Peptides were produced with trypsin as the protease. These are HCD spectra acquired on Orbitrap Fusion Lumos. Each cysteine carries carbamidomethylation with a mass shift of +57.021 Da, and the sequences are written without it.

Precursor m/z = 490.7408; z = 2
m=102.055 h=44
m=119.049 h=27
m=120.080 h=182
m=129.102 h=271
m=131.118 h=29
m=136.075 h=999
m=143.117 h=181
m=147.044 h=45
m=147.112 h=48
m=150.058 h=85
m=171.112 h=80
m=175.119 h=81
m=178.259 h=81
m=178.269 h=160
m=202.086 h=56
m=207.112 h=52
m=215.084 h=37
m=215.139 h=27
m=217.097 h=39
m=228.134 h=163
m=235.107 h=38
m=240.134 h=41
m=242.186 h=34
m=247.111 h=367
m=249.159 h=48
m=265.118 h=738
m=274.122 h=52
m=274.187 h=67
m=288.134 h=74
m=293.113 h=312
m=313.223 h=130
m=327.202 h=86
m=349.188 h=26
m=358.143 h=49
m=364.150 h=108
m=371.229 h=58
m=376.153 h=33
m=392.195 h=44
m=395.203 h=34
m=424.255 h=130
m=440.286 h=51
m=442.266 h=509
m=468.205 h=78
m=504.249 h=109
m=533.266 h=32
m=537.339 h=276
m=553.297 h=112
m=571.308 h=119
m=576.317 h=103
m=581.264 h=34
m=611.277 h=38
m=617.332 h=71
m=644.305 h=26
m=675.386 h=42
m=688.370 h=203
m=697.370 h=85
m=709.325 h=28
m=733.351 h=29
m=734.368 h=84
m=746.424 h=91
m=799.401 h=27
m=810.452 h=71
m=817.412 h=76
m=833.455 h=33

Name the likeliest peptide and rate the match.
- YEALKEPM (confident, 99%)

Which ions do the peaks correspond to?
136.075 Y immonium | 265.118 a2 | 442.266 int. EALK | 247.111 y2 | 293.113 b2 | 688.370 y6 | 313.223 int. ALK | 504.249 y4 | 364.150 b3 | 150.058 y1 | 734.368 b6 | 817.412 y7 | 617.332 y5 | 371.229 int. LKE | 358.143 y3-H2O | 102.055 E immonium | 242.186 int. LK | 376.153 y3 | 799.401 y7-H2O

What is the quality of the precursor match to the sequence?
Theory gives m/z 490.7415; the error is then -1.4 ppm.

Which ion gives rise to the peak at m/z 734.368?
Ion b6 is the peak at m/z 734.368: the first 6 residues (YEALKE), charge 1+.